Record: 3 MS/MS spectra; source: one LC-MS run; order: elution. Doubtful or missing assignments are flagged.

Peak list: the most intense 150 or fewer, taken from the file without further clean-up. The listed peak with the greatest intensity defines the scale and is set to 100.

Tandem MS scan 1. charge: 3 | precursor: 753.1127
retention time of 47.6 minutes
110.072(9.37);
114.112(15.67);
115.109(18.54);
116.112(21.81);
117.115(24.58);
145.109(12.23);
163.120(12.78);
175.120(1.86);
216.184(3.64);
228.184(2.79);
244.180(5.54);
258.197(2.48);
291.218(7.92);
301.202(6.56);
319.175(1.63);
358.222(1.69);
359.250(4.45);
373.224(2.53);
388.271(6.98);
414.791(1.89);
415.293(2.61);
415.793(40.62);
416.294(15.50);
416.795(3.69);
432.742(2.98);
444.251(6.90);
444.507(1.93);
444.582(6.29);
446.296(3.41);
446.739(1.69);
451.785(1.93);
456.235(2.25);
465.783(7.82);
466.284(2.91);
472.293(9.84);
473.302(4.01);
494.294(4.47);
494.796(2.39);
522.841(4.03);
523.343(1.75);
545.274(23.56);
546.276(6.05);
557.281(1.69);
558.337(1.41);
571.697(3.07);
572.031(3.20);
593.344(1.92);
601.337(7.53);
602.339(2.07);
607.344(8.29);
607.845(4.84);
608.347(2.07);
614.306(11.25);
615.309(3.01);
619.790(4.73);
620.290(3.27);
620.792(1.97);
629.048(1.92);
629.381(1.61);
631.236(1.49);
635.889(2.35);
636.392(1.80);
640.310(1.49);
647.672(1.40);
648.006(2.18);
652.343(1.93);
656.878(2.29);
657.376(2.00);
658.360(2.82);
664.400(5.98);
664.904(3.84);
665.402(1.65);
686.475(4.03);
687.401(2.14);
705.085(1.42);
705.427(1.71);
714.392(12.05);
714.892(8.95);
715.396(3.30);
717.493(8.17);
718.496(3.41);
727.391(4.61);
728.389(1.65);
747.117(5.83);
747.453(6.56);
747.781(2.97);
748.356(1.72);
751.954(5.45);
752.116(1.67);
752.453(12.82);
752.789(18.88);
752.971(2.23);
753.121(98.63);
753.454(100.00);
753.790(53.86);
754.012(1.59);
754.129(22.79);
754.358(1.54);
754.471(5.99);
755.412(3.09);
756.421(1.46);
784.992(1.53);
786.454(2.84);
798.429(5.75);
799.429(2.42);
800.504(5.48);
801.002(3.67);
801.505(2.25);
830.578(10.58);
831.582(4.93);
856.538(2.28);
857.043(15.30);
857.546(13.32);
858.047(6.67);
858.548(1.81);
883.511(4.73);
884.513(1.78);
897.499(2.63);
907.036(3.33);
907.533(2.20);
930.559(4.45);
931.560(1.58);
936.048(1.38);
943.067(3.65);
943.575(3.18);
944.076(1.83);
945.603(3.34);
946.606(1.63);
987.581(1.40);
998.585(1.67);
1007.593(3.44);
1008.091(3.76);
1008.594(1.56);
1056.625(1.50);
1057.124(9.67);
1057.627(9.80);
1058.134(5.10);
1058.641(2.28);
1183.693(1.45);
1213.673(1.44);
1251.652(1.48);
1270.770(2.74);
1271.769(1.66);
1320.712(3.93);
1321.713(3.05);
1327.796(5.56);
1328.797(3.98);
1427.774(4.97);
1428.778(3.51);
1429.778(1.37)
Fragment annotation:
| m/z | ion |
|---|---|
| 114.112 | reporter |
| 115.109 | reporter |
| 116.112 | reporter |
| 117.115 | reporter |
| 145.109 | tag ion |
| 216.184 | a1 |
| 244.180 | b1 |
| 291.218 | y1 |
| 359.250 | y4(2+) |
| 373.224 | b2 |
| 388.271 | y2 |
| 415.793 | y5(2+) |
| 416.294 | y5(2+) iso1 |
| 416.795 | y5(2+) iso2 |
| 465.783 | b6(2+) |
| 466.284 | b6(2+) iso1 |
| 494.294 | b7(2+) |
| 494.796 | b7(2+) iso1 |
| 522.841 | y7(2+) |
| 523.343 | y7(2+) iso1 |
| 545.274 | b4 |
| 546.276 | b4 iso1 |
| 558.337 | internal GDLK[iTRAQ4plex] |
| 607.344 | b9(2+) |
| 607.845 | b9(2+) iso1 |
| 608.347 | b9(2+) iso2 |
| 629.048 | y14(3+) |
| 629.381 | y14(3+) iso1 |
| 635.889 | y9(2+) |
| 636.392 | y9(2+) iso1 |
| 656.878 | b10(2+) |
| 657.376 | b10(2+) iso1 |
| 658.360 | b5 |
| 664.400 | y10(2+) |
| 664.904 | y10(2+) iso1 |
| 665.402 | y10(2+) iso2 |
| 714.392 | b11(2+) |
| 714.892 | b11(2+) iso1 |
| 715.396 | b11(2+) iso2 |
| 717.493 | y4 |
| 718.496 | y4 iso1 |
| 747.117 | parent-H2O(3+) |
| 747.453 | parent-H2O(3+) iso1 |
| 747.781 | parent-H2O(3+) iso2 |
| 753.121 | parent(3+) |
| 753.454 | parent(3+) iso1 |
| 753.790 | parent(3+) iso2 |
| 754.129 | parent(3+) iso3 |
| 800.504 | y11(2+) |
| 801.002 | y11(2+) iso1 |
| 801.505 | y11(2+) iso2 |
| 830.578 | y5 |
| 831.582 | y5 iso1 |
| 857.043 | y12(2+) |
| 857.546 | y12(2+) iso1 |
| 858.047 | y12(2+) iso2 |
| 858.548 | y12(2+) iso3 |
| 907.036 | b13(2+) |
| 907.533 | b13(2+) iso1 |
| 930.559 | b6 |
| 931.560 | b6 iso1 |
| 943.067 | y14(2+) |
| 943.575 | y14(2+) iso1 |
| 944.076 | y14(2+) iso2 |
| 945.603 | y6 |
| 946.606 | y6 iso1 |
| 987.581 | b7 |
| 998.585 | y15-H2O(2+) |
| 1007.593 | y15(2+) |
| 1008.091 | y15(2+) iso1 |
| 1008.594 | y15(2+) iso2 |
| 1213.673 | b9 |
| 1270.770 | y9 |
| 1271.769 | y9 iso1 |
| 1327.796 | y10 |
| 1328.797 | y10 iso1 |
| 1427.774 | b11 |
| 1428.778 | b11 iso1 |
| 1429.778 | b11 iso2 |
Candidate: [iTRAQ4plex]-VEGDLK[iTRAQ4plex]GPEVDIK[iTRAQ4plex]GPK[iTRAQ4plex], low or [iTRAQ4plex]-VEGDLK[iTRAQ4plex]GPEVDLK[iTRAQ4plex]GPK[iTRAQ4plex], low
The sequence fits with Ile and with Leu.

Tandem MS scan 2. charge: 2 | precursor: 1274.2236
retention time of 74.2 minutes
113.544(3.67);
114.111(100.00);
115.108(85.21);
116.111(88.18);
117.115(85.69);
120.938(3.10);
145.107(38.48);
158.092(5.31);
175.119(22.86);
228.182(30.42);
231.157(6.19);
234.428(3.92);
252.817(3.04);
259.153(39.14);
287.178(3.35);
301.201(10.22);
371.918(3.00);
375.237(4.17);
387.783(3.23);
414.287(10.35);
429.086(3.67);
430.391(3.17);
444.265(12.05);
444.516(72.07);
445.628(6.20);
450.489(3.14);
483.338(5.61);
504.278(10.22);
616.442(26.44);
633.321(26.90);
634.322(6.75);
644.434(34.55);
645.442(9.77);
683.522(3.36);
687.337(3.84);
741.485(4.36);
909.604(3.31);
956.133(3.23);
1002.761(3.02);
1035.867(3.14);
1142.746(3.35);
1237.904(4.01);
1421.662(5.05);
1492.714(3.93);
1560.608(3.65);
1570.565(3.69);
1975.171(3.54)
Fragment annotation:
| m/z | ion |
|---|---|
| 114.111 | reporter |
| 115.108 | reporter |
| 116.111 | reporter |
| 117.115 | reporter |
| 145.107 | tag ion |
| 158.092 | y1-NH3 |
| 175.119 | y1 |
| 231.157 | a1 |
| 259.153 | b1 |
| 375.237 | y3 |
| 483.338 | internal LK[iTRAQ4plex]P |
| 504.278 | y4 |
| 616.442 | a3 |
| 633.321 | y5 |
| 634.322 | y5 iso1 |
| 644.434 | b3 |
| 645.442 | b3 iso1 |
| 741.485 | b4 |
Candidate: [iTRAQ4plex]-NLK[iTRAQ4plex]PIK[iTRAQ4plex]PMQFLGDEETVR, high
Modifications: an iTRAQ 4-plex tag on the N-terminus, an iTRAQ 4-plex tag on K3 and an iTRAQ 4-plex tag on K6
Precursor error: +2.8 ppm
Bond coverage: 7 of 17

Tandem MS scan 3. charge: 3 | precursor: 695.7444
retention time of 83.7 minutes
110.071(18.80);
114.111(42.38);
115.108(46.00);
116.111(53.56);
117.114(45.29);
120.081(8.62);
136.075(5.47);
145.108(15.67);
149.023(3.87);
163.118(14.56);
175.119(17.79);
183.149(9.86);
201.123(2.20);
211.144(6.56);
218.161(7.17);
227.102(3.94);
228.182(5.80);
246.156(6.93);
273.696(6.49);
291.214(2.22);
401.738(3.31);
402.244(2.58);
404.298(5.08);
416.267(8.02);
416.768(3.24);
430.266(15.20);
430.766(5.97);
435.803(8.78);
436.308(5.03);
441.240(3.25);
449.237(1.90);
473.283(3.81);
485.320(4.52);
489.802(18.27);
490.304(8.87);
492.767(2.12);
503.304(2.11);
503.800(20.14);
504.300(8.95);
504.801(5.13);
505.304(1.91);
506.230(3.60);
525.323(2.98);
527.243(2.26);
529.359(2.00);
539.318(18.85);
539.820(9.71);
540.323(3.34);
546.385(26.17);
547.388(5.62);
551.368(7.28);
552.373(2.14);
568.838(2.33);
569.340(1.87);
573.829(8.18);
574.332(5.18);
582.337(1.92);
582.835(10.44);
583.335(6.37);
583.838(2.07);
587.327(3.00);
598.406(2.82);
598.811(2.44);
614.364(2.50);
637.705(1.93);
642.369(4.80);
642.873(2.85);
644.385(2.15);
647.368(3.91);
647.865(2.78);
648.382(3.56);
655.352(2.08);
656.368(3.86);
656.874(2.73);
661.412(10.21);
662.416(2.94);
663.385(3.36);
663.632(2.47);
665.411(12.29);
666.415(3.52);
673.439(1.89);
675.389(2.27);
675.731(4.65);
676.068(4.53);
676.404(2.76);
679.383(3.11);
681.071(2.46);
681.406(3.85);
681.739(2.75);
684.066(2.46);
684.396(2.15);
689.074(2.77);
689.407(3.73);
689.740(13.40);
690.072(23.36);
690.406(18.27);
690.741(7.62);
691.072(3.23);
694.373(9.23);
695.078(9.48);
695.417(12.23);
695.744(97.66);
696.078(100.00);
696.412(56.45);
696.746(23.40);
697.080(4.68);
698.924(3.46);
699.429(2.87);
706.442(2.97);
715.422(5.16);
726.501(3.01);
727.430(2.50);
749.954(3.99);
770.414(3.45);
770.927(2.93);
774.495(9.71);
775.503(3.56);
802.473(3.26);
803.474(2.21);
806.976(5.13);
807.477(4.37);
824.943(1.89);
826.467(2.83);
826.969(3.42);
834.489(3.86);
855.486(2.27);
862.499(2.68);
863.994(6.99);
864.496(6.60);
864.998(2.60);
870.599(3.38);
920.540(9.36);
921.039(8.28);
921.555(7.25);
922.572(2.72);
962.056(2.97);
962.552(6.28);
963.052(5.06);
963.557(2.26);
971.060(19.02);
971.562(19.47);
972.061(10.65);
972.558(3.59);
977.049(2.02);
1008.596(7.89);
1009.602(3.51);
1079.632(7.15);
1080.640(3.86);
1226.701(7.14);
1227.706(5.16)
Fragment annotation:
| m/z | ion |
|---|---|
| 114.111 | reporter |
| 115.108 | reporter |
| 116.111 | reporter |
| 117.114 | reporter |
| 120.081 | Imm-F |
| 145.108 | tag ion |
| 175.119 | y1 |
| 218.161 | a1 |
| 246.156 | b1 |
| 273.696 | y3(2+) |
| 430.266 | b5(2+) |
| 430.766 | b5(2+) iso1 |
| 473.283 | b3 |
| 503.800 | b6(2+) |
| 504.300 | b6(2+) iso1 |
| 504.801 | b6(2+) iso2 |
| 505.304 | b6(2+) iso3 |
| 529.359 | y3-NH3 |
| 539.318 | b7(2+) |
| 539.820 | b7(2+) iso1 |
| 540.323 | b7(2+) iso2 |
| 546.385 | y3 |
| 547.388 | y3 iso1 |
| 573.829 | b8-H2O(2+) |
| 574.332 | b8-H2O(2+) iso1 |
| 582.835 | b8(2+) |
| 583.335 | b8(2+) iso1 |
| 583.838 | b8(2+) iso2 |
| 587.327 | b4 |
| 644.385 | y4-NH3 |
| 647.368 | b9-H2O(2+) |
| 647.865 | b9-H2O(2+) iso1 |
| 648.382 | internal FIDK[iTRAQ4plex] |
| 656.368 | b9(2+) |
| 656.874 | b9(2+) iso1 |
| 661.412 | y4 |
| 662.416 | y4 iso1 |
| 689.740 | parent-H2O(3+) |
| 690.072 | parent-NH3(3+) |
| 690.406 | parent-NH3(3+) iso1 |
| 690.741 | parent-NH3(3+) iso2 |
| 691.072 | parent-NH3(3+) iso3 |
| 695.744 | parent(3+) |
| 696.078 | parent(3+) iso1 |
| 696.412 | parent(3+) iso2 |
| 696.746 | parent(3+) iso3 |
| 749.954 | y10(2+) |
| 774.495 | y5 |
| 775.503 | y5 iso1 |
| 806.976 | y11(2+) |
| 807.477 | y11(2+) iso1 |
| 855.486 | y12-NH3(2+) |
| 863.994 | y12(2+) |
| 864.496 | y12(2+) iso1 |
| 864.998 | y12(2+) iso2 |
| 920.540 | y13(2+) |
| 921.039 | y13(2+) iso1 |
| 921.555 | y13(2+) iso2 |
| 1008.596 | y7 |
| 1009.602 | y7 iso1 |
| 1079.632 | y8 |
| 1080.640 | y8 iso1 |
| 1226.701 | y9 |
| 1227.706 | y9 iso1 |
Candidate: [iTRAQ4plex]-TLNNK[iTRAQ4plex]FASFIDK[iTRAQ4plex]VR, very high
Modifications: an iTRAQ 4-plex tag on the N-terminus, an iTRAQ 4-plex tag on K5 and an iTRAQ 4-plex tag on K12
Precursor error: +0.3 ppm
Bond coverage: 12 of 13

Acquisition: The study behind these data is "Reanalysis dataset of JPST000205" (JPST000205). Source species: Homo sapiens. iTRAQ 4-plex labelled peptides from HCT116 clones, SCX fractionation, reversed-phase LC-MS/MS on LTQ Orbitrap Velos with HCD (and CID) fragmentation. The sample: strain: HCT116; material: cells; health: colorectal cancer; itraq mix: metastatic clone (116, 117) vs non-metastatic parent clone (114, 115). Proteolysis was carried out with trypsin. MS used: LTQ Orbitrap Velos.